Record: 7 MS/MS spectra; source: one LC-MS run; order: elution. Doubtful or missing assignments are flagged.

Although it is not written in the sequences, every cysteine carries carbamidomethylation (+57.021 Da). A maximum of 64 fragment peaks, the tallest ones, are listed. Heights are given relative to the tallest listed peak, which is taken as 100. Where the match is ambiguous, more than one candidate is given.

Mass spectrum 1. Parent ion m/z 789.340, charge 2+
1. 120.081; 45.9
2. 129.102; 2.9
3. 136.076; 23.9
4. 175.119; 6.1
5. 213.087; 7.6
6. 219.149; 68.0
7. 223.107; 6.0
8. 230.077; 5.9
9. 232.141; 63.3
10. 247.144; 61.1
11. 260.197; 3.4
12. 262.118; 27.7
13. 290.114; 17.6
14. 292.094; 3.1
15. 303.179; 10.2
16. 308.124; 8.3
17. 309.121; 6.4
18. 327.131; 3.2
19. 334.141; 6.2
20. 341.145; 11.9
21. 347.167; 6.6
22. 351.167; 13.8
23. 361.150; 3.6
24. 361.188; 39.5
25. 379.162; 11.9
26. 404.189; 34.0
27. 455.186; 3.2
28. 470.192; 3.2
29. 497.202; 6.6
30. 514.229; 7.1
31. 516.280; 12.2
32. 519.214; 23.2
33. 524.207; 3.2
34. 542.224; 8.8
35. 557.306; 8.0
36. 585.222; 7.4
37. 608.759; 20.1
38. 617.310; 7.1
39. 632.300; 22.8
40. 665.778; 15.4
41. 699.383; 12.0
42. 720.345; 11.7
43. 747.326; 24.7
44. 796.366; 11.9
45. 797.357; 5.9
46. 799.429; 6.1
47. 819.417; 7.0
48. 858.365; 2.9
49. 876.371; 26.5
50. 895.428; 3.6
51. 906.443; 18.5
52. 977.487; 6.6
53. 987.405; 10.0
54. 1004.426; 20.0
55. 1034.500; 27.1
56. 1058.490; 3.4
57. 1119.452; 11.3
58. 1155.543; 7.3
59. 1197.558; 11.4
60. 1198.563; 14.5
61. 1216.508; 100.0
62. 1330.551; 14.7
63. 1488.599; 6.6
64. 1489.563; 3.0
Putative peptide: VFNPDQEDLDGDGR via the M+1 peak (90%)
Source protein: Thrombospondin-2 (THBS2, P35442)
Stretches of unproven order: V1-F2
Peak labels:
1. 120.081; 45.9 "Imm-F"
2. 129.102; 2.9 "unknown"
3. 136.076; 23.9 "unknown"
4. 175.119; 6.1 "y1"
5. 213.087; 7.6 "int. PD"
6. 219.149; 68.0 "a2"
7. 223.107; 6.0 "unknown"
8. 230.077; 5.9 "int. GDG"
9. 232.141; 63.3 "y2"
10. 247.144; 61.1 "b2"
11. 260.197; 3.4 "unknown"
12. 262.118; 27.7 "int. FN"
13. 290.114; 17.6 "unknown"
14. 292.094; 3.1 "unknown"
15. 303.179; 10.2 "unknown"
16. 308.124; 8.3 "unknown"
17. 309.121; 6.4 "unknown"
18. 327.131; 3.2 "int. NPD"
19. 334.141; 6.2 "unknown"
20. 341.145; 11.9 "int. PDQ"
21. 347.167; 6.6 "y3"
22. 351.167; 13.8 "unknown"
23. 361.150; 3.6 "unknown"
24. 361.188; 39.5 "b3"
25. 379.162; 11.9 "unknown"
26. 404.189; 34.0 "y4"
27. 455.186; 3.2 "int. NPDQ"
28. 470.192; 3.2 "int. PDQE"
29. 497.202; 6.6 "unknown"
30. 514.229; 7.1 "unknown"
31. 516.280; 12.2 "unknown"
32. 519.214; 23.2 "y5"
33. 524.207; 3.2 "unknown"
34. 542.224; 8.8 "unknown"
35. 557.306; 8.0 "unknown"
36. 585.222; 7.4 "unknown"
37. 608.759; 20.1 "y11^2+"
38. 617.310; 7.1 "unknown"
39. 632.300; 22.8 "y6"
40. 665.778; 15.4 "y12^2+"
41. 699.383; 12.0 "unknown"
42. 720.345; 11.7 "unknown"
43. 747.326; 24.7 "y7"
44. 796.366; 11.9 "unknown"
45. 797.357; 5.9 "unknown"
46. 799.429; 6.1 "unknown"
47. 819.417; 7.0 "unknown"
48. 858.365; 2.9 "y8-H2O"
49. 876.371; 26.5 "y8"
50. 895.428; 3.6 "unknown"
51. 906.443; 18.5 "unknown"
52. 977.487; 6.6 "unknown"
53. 987.405; 10.0 "y9-NH3"
54. 1004.426; 20.0 "y9"
55. 1034.500; 27.1 "unknown"
56. 1058.490; 3.4 "unknown"
57. 1119.452; 11.3 "y10"
58. 1155.543; 7.3 "unknown"
59. 1197.558; 11.4 "unknown"
60. 1198.563; 14.5 "unknown"
61. 1216.508; 100.0 "y11"
62. 1330.551; 14.7 "y12"
63. 1488.599; 6.6 "unknown"
64. 1489.563; 3.0 "unknown"

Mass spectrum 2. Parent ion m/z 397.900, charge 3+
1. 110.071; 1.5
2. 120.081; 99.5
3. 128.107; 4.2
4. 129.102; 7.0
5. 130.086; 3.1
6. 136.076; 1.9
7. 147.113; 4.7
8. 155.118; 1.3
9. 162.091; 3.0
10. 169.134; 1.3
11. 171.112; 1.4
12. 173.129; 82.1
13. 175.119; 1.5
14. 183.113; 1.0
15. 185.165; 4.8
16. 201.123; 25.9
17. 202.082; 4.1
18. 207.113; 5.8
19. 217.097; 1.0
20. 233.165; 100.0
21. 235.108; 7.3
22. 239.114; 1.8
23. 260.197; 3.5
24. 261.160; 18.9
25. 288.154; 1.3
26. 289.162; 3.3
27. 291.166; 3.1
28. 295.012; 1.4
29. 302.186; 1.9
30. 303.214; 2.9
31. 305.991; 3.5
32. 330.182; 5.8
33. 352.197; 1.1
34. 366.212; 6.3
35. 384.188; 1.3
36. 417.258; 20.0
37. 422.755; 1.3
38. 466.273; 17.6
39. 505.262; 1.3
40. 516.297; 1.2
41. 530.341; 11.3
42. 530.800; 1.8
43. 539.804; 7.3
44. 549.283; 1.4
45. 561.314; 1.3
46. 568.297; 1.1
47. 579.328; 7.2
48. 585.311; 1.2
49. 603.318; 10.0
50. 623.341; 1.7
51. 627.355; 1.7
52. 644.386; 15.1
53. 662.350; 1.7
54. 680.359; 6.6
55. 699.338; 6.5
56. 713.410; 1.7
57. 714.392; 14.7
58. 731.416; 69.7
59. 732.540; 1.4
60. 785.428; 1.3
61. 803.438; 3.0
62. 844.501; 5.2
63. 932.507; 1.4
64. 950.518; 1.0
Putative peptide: LFSISNINRK (99%)
Source protein: Thrombospondin-2 (THBS2, P35442)
Stretches of unproven order: none
Peak labels:
1. 110.071; 1.5 "unknown"
2. 120.081; 99.5 "Imm-F"
3. 128.107; 4.2 "unknown"
4. 129.102; 7.0 "y1-H2O"
5. 130.086; 3.1 "y1-NH3"
6. 136.076; 1.9 "unknown"
7. 147.113; 4.7 "y1"
8. 155.118; 1.3 "unknown"
9. 162.091; 3.0 "unknown"
10. 169.134; 1.3 "unknown"
11. 171.112; 1.4 "unknown"
12. 173.129; 82.1 "int. SI-CO"
13. 175.119; 1.5 "unknown"
14. 183.113; 1.0 "int. SI-H2O"
15. 185.165; 4.8 "unknown"
16. 201.123; 25.9 "int. SI"
17. 202.082; 4.1 "int. SN"
18. 207.113; 5.8 "int. FS-CO"
19. 217.097; 1.0 "int. FS-H2O"
20. 233.165; 100.0 "a2"
21. 235.108; 7.3 "int. FS"
22. 239.114; 1.8 "unknown"
23. 260.197; 3.5 "unknown"
24. 261.160; 18.9 "b2"
25. 288.154; 1.3 "int. SIS"
26. 289.162; 3.3 "unknown"
27. 291.166; 3.1 "unknown"
28. 295.012; 1.4 "unknown"
29. 302.186; 1.9 "unknown"
30. 303.214; 2.9 "y2"
31. 305.991; 3.5 "unknown"
32. 330.182; 5.8 "b3-H2O"
33. 352.197; 1.1 "unknown"
34. 366.212; 6.3 "y6^2+"
35. 384.188; 1.3 "unknown"
36. 417.258; 20.0 "y3"
37. 422.755; 1.3 "y7^2+"
38. 466.273; 17.6 "y8^2+"
39. 505.262; 1.3 "unknown"
40. 516.297; 1.2 "unknown"
41. 530.341; 11.3 "y4"
42. 530.800; 1.8 "y9-H2O^2+"
43. 539.804; 7.3 "y9^2+"
44. 549.283; 1.4 "unknown"
45. 561.314; 1.3 "unknown"
46. 568.297; 1.1 "unknown"
47. 579.328; 7.2 "unknown"
48. 585.311; 1.2 "unknown"
49. 603.318; 10.0 "unknown"
50. 623.341; 1.7 "unknown"
51. 627.355; 1.7 "y5-NH3"
52. 644.386; 15.1 "y5"
53. 662.350; 1.7 "b6"
54. 680.359; 6.6 "unknown"
55. 699.338; 6.5 "unknown"
56. 713.410; 1.7 "y6-H2O"
57. 714.392; 14.7 "y6-NH3"
58. 731.416; 69.7 "y6"
59. 732.540; 1.4 "unknown"
60. 785.428; 1.3 "unknown"
61. 803.438; 3.0 "unknown"
62. 844.501; 5.2 "y7"
63. 932.507; 1.4 "unknown"
64. 950.518; 1.0 "unknown"

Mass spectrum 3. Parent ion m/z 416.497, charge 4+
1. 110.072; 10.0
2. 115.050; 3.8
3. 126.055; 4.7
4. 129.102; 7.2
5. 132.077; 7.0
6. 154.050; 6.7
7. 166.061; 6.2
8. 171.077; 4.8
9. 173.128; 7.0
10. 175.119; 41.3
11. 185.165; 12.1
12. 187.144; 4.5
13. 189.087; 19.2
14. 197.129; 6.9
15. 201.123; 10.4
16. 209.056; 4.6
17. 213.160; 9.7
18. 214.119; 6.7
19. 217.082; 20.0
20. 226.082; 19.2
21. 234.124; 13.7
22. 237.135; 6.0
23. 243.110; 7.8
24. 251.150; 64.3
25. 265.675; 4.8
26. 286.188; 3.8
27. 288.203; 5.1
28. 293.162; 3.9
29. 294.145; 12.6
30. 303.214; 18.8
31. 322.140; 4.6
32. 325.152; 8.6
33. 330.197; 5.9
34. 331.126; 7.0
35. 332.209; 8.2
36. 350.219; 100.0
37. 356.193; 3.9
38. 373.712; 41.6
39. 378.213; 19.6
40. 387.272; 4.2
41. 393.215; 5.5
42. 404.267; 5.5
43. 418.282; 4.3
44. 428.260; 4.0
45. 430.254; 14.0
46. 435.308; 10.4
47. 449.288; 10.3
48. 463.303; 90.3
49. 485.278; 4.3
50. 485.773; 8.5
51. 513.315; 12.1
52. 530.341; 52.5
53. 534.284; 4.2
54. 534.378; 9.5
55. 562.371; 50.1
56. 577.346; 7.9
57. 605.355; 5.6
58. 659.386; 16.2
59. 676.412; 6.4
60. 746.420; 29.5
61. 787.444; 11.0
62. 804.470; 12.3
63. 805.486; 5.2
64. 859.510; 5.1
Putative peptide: LHVLVNQLSENLKR (99%)
Source protein: Thrombospondin-2 (THBS2, P35442)
Stretches of unproven order: L1-H2, N11-L12
Peak labels:
1. 110.072; 10.0 "Imm-H"
2. 115.050; 3.8 "unknown"
3. 126.055; 4.7 "unknown"
4. 129.102; 7.2 "unknown"
5. 132.077; 7.0 "unknown"
6. 154.050; 6.7 "unknown"
7. 166.061; 6.2 "unknown"
8. 171.077; 4.8 "unknown"
9. 173.128; 7.0 "int. LS-CO"
10. 175.119; 41.3 "y1"
11. 185.165; 12.1 "int. VL-CO"
12. 187.144; 4.5 "unknown"
13. 189.087; 19.2 "int. SE-CO"
14. 197.129; 6.9 "unknown"
15. 201.123; 10.4 "int. LS"
16. 209.056; 4.6 "unknown"
17. 213.160; 9.7 "int. VL"
18. 214.119; 6.7 "int. VN"
19. 217.082; 20.0 "int. SE"
20. 226.082; 19.2 "unknown"
21. 234.124; 13.7 "unknown"
22. 237.135; 6.0 "int. HV"
23. 243.110; 7.8 "int. NQ"
24. 251.150; 64.3 "b2"
25. 265.675; 4.8 "y4^2+"
26. 286.188; 3.8 "y2-NH3"
27. 288.203; 5.1 "unknown"
28. 293.162; 3.9 "unknown"
29. 294.145; 12.6 "unknown"
30. 303.214; 18.8 "y2"
31. 322.140; 4.6 "unknown"
32. 325.152; 8.6 "unknown"
33. 330.197; 5.9 "y5^2+"
34. 331.126; 7.0 "int. SEN"
35. 332.209; 8.2 "b3-H2O"
36. 350.219; 100.0 "b3"
37. 356.193; 3.9 "int. NQL"
38. 373.712; 41.6 "y6^2+"
39. 378.213; 19.6 "unknown"
40. 387.272; 4.2 "unknown"
41. 393.215; 5.5 "unknown"
42. 404.267; 5.5 "unknown"
43. 418.282; 4.3 "unknown"
44. 428.260; 4.0 "unknown"
45. 430.254; 14.0 "y7^2+"
46. 435.308; 10.4 "a4"
47. 449.288; 10.3 "int. HVLV"
48. 463.303; 90.3 "b4"
49. 485.278; 4.3 "y8-H2O^2+"
50. 485.773; 8.5 "y8-NH3^2+"
51. 513.315; 12.1 "y4-NH3"
52. 530.341; 52.5 "y4"
53. 534.284; 4.2 "unknown"
54. 534.378; 9.5 "a5"
55. 562.371; 50.1 "b5"
56. 577.346; 7.9 "unknown"
57. 605.355; 5.6 "unknown"
58. 659.386; 16.2 "y5"
59. 676.412; 6.4 "b6"
60. 746.420; 29.5 "y6"
61. 787.444; 11.0 "b7-NH3"
62. 804.470; 12.3 "b7"
63. 805.486; 5.2 "unknown"
64. 859.510; 5.1 "unknown"

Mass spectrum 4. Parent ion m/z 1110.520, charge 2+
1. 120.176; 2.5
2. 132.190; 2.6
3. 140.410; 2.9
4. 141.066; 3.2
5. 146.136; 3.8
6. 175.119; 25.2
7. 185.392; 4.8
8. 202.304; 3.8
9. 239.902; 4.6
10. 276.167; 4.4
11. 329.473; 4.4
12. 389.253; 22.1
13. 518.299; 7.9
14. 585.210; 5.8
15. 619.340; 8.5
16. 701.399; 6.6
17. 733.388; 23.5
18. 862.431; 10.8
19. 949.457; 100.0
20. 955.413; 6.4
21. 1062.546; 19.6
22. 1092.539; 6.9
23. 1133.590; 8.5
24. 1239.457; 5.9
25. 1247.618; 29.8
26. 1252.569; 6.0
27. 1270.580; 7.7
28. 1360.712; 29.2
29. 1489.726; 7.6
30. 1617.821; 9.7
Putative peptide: CQQGQGAEINAISENTETLR via the M+1 peak (90%)
Source protein: Thrombospondin-2 (THBS2, P35442)
Stretches of unproven order: C1-Q5, G6-A7, T18-L19
Peak labels:
1. 120.176; 2.5 "unknown"
2. 132.190; 2.6 "unknown"
3. 140.410; 2.9 "unknown"
4. 141.066; 3.2 "unknown"
5. 146.136; 3.8 "unknown"
6. 175.119; 25.2 "y1"
7. 185.392; 4.8 "unknown"
8. 202.304; 3.8 "unknown"
9. 239.902; 4.6 "unknown"
10. 276.167; 4.4 "unknown"
11. 329.473; 4.4 "unknown"
12. 389.253; 22.1 "y3"
13. 518.299; 7.9 "y4"
14. 585.210; 5.8 "b5-NH3"
15. 619.340; 8.5 "y5"
16. 701.399; 6.6 "unknown"
17. 733.388; 23.5 "y6"
18. 862.431; 10.8 "y7"
19. 949.457; 100.0 "y8"
20. 955.413; 6.4 "unknown"
21. 1062.546; 19.6 "y9"
22. 1092.539; 6.9 "unknown"
23. 1133.590; 8.5 "y10"
24. 1239.457; 5.9 "unknown"
25. 1247.618; 29.8 "y11"
26. 1252.569; 6.0 "b12-H2O"
27. 1270.580; 7.7 "b12"
28. 1360.712; 29.2 "y12"
29. 1489.726; 7.6 "y13"
30. 1617.821; 9.7 "y15"

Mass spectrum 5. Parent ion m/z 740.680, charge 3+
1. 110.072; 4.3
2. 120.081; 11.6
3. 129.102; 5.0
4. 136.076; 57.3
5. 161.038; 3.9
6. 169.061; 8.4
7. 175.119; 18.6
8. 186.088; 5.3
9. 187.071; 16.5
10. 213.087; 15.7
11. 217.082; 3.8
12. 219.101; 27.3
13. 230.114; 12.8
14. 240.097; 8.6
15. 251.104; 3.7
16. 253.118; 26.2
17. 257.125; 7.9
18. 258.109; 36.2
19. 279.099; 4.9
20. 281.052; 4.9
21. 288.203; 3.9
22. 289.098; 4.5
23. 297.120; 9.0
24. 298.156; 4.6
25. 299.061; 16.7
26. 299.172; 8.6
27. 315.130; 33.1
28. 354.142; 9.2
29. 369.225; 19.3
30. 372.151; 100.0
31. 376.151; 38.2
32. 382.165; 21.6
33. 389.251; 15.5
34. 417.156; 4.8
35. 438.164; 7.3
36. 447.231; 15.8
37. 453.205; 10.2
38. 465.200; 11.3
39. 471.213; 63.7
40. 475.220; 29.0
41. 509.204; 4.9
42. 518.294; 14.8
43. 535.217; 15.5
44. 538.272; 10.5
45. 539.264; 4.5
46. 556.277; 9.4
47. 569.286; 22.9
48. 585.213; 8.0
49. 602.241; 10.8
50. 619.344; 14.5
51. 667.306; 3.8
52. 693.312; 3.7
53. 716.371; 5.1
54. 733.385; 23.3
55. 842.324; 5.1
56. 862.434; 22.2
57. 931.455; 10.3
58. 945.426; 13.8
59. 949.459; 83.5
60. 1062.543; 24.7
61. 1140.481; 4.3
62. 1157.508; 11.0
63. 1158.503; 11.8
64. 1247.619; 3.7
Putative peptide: CQQGQGAEINAISENTETLR via the M+1 peak (80%); else CQQGQGAEIN(+0.98)AISENTETLR (5%)
Source protein: Thrombospondin-2 (THBS2, P35442)
Peak labels for the leading candidate:
1. 110.072; 4.3 "unknown"
2. 120.081; 11.6 "unknown"
3. 129.102; 5.0 "unknown"
4. 136.076; 57.3 "unknown"
5. 161.038; 3.9 "unknown"
6. 169.061; 8.4 "unknown"
7. 175.119; 18.6 "y1"
8. 186.088; 5.3 "unknown"
9. 187.071; 16.5 "unknown"
10. 213.087; 15.7 "unknown"
11. 217.082; 3.8 "unknown"
12. 219.101; 27.3 "unknown"
13. 230.114; 12.8 "unknown"
14. 240.097; 8.6 "int. GAE-H2O"
15. 251.104; 3.7 "unknown"
16. 253.118; 26.2 "unknown"
17. 257.125; 7.9 "int. QGA"
18. 258.109; 36.2 "int. GAE"
19. 279.099; 4.9 "unknown"
20. 281.052; 4.9 "unknown"
21. 288.203; 3.9 "y2"
22. 289.098; 4.5 "b2"
23. 297.120; 9.0 "unknown"
24. 298.156; 4.6 "unknown"
25. 299.061; 16.7 "unknown"
26. 299.172; 8.6 "int. INA"
27. 315.130; 33.1 "unknown"
28. 354.142; 9.2 "unknown"
29. 369.225; 19.3 "unknown"
30. 372.151; 100.0 "unknown"
31. 376.151; 38.2 "unknown"
32. 382.165; 21.6 "unknown"
33. 389.251; 15.5 "y3"
34. 417.156; 4.8 "b3"
35. 438.164; 7.3 "unknown"
36. 447.231; 15.8 "unknown"
37. 453.205; 10.2 "unknown"
38. 465.200; 11.3 "unknown"
39. 471.213; 63.7 "unknown"
40. 475.220; 29.0 "unknown"
41. 509.204; 4.9 "unknown"
42. 518.294; 14.8 "y4"
43. 535.217; 15.5 "unknown"
44. 538.272; 10.5 "unknown"
45. 539.264; 4.5 "unknown"
46. 556.277; 9.4 "unknown"
47. 569.286; 22.9 "unknown"
48. 585.213; 8.0 "b5-NH3"
49. 602.241; 10.8 "b5"
50. 619.344; 14.5 "y5"
51. 667.306; 3.8 "unknown"
52. 693.312; 3.7 "unknown"
53. 716.371; 5.1 "unknown"
54. 733.385; 23.3 "y6"
55. 842.324; 5.1 "unknown"
56. 862.434; 22.2 "y7"
57. 931.455; 10.3 "y8-H2O"
58. 945.426; 13.8 "unknown"
59. 949.459; 83.5 "y8"
60. 1062.543; 24.7 "y9"
61. 1140.481; 4.3 "b11-NH3"
62. 1157.508; 11.0 "b11"
63. 1158.503; 11.8 "b11 iso1"
64. 1247.619; 3.7 "y11"

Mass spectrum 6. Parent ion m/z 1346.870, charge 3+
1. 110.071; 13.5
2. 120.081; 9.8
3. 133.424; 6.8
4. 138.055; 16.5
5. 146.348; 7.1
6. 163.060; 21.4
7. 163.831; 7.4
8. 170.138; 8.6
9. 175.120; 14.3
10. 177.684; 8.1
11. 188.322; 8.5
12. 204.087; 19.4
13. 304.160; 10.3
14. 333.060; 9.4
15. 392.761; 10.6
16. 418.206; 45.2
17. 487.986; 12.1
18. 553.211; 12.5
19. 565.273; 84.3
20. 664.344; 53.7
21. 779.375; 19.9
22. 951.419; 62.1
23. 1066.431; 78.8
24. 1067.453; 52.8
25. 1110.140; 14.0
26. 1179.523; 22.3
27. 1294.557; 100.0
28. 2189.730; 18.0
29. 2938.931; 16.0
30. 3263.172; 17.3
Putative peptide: DNCPYVHNPAQIDTDNN(+0.98)GEGDACSVDIDGDDVFNER (50%); else DN(+0.98)CPYVHNPAQIDTDNNGEGDACSVDIDGDDVFNER (10%); else DNCPYVHNPAQIDTDN(+0.98)NGEGDACSVDIDGDDVFNER (10%); else DNCPYVHN(+0.98)PAQIDTDNNGEGDACSVDIDGDDVFNER (5%)
Peak labels for the leading candidate:
1. 110.071; 13.5 "Imm-H"
2. 120.081; 9.8 "Imm-F"
3. 133.424; 6.8 "unknown"
4. 138.055; 16.5 "unknown"
5. 146.348; 7.1 "unknown"
6. 163.060; 21.4 "unknown"
7. 163.831; 7.4 "unknown"
8. 170.138; 8.6 "unknown"
9. 175.120; 14.3 "y1"
10. 177.684; 8.1 "unknown"
11. 188.322; 8.5 "unknown"
12. 204.087; 19.4 "unknown"
13. 304.160; 10.3 "y2"
14. 333.060; 9.4 "unknown"
15. 392.761; 10.6 "unknown"
16. 418.206; 45.2 "y3"
17. 487.986; 12.1 "unknown"
18. 553.211; 12.5 "unknown"
19. 565.273; 84.3 "y4"
20. 664.344; 53.7 "y5"
21. 779.375; 19.9 "y6"
22. 951.419; 62.1 "y8"
23. 1066.431; 78.8 "y9"
24. 1067.453; 52.8 "unknown"
25. 1110.140; 14.0 "unknown"
26. 1179.523; 22.3 "y10"
27. 1294.557; 100.0 "y11"
28. 2189.730; 18.0 "unknown"
29. 2938.931; 16.0 "unknown"
30. 3263.172; 17.3 "unknown"

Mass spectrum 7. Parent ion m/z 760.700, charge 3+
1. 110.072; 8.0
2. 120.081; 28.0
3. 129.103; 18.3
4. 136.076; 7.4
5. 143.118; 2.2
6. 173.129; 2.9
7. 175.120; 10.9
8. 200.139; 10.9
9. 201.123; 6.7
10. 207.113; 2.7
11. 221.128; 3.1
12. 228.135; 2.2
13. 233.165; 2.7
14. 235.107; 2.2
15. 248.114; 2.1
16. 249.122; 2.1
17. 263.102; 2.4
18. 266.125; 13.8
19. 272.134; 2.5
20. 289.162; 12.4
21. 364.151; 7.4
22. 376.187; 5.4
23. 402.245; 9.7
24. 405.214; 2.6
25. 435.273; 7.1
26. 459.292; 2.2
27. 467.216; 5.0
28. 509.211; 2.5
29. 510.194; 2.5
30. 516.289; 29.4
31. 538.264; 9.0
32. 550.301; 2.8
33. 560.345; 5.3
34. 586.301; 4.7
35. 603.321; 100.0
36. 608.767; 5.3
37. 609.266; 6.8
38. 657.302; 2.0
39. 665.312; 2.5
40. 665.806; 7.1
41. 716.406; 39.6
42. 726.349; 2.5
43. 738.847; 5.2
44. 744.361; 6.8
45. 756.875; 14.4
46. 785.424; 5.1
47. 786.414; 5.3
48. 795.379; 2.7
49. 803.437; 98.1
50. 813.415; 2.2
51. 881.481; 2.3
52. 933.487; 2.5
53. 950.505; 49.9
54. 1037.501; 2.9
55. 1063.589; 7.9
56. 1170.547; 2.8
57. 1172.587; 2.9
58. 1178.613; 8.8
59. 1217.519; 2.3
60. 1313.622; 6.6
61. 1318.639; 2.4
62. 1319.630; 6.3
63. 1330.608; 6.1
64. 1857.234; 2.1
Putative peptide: AGHQ(+0.98)DKDTTFDLFSISNINR (85%); else AGHQDKDTTFDLFSISNINR via the M+1 peak (10%)
Source protein: Thrombospondin-2 (THBS2, P35442)
Stretches of unproven order: A1-H3, Q4-D5, K6-F10
Peak labels for the leading candidate:
1. 110.072; 8.0 "Imm-H"
2. 120.081; 28.0 "Imm-F"
3. 129.103; 18.3 "unknown"
4. 136.076; 7.4 "unknown"
5. 143.118; 2.2 "unknown"
6. 173.129; 2.9 "int. SI-CO"
7. 175.120; 10.9 "y1"
8. 200.139; 10.9 "int. NI-CO"
9. 201.123; 6.7 "int. SI"
10. 207.113; 2.7 "int. FS-CO"
11. 221.128; 3.1 "int. TF-CO"
12. 228.135; 2.2 "int. NI"
13. 233.165; 2.7 "unknown"
14. 235.107; 2.2 "int. FS"
15. 248.114; 2.1 "b3-H2O"
16. 249.122; 2.1 "int. TF"
17. 263.102; 2.4 "int. FD"
18. 266.125; 13.8 "b3"
19. 272.134; 2.5 "y2-NH3"
20. 289.162; 12.4 "y2"
21. 364.151; 7.4 "int. TFD"
22. 376.187; 5.4 "int. FDL"
23. 402.245; 9.7 "y3"
24. 405.214; 2.6 "unknown"
25. 435.273; 7.1 "unknown"
26. 459.292; 2.2 "unknown"
27. 467.216; 5.0 "unknown"
28. 509.211; 2.5 "unknown"
29. 510.194; 2.5 "b5"
30. 516.289; 29.4 "y4"
31. 538.264; 9.0 "unknown"
32. 550.301; 2.8 "unknown"
33. 560.345; 5.3 "unknown"
34. 586.301; 4.7 "y5-NH3"
35. 603.321; 100.0 "y5"
36. 608.767; 5.3 "unknown"
37. 609.266; 6.8 "unknown"
38. 657.302; 2.0 "unknown"
39. 665.312; 2.5 "unknown"
40. 665.806; 7.1 "b12^2+"
41. 716.406; 39.6 "y6"
42. 726.349; 2.5 "unknown"
43. 738.847; 5.2 "unknown"
44. 744.361; 6.8 "unknown"
45. 756.875; 14.4 "unknown"
46. 785.424; 5.1 "y7-H2O"
47. 786.414; 5.3 "y7-NH3"
48. 795.379; 2.7 "unknown"
49. 803.437; 98.1 "y7"
50. 813.415; 2.2 "unknown"
51. 881.481; 2.3 "unknown"
52. 933.487; 2.5 "y8-NH3"
53. 950.505; 49.9 "y8"
54. 1037.501; 2.9 "unknown"
55. 1063.589; 7.9 "y9"
56. 1170.547; 2.8 "unknown"
57. 1172.587; 2.9 "unknown"
58. 1178.613; 8.8 "y10"
59. 1217.519; 2.3 "unknown"
60. 1313.622; 6.6 "unknown"
61. 1318.639; 2.4 "unknown"
62. 1319.630; 6.3 "unknown"
63. 1330.608; 6.1 "unknown"
64. 1857.234; 2.1 "unknown"

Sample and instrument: Source species: Homo sapiens. Fragmented by HCD.